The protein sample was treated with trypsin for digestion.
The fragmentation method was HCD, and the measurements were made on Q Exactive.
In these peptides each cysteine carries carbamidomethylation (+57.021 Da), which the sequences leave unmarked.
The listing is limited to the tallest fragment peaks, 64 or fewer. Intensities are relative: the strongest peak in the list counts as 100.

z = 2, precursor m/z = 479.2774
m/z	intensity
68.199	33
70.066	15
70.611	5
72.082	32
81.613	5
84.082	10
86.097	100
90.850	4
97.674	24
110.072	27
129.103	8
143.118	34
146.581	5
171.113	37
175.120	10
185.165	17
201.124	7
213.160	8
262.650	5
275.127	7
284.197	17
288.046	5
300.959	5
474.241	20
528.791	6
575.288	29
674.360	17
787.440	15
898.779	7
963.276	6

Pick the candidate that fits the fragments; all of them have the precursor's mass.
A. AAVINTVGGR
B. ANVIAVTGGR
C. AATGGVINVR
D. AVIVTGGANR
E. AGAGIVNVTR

Candidate D, AVIVTGGANR.

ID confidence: 99%
Fragment matches: imm. V at 72.082 | imm. L/I at 86.097 | a2 at 143.118 | b2 at 171.113 | y1 at 175.120 | int VI-CO at 185.165 | int VT at 201.124 | int VI at 213.160 | b3 at 284.197 | y5 at 474.241 | y6 at 575.288 | y7 at 674.360 | y8 at 787.440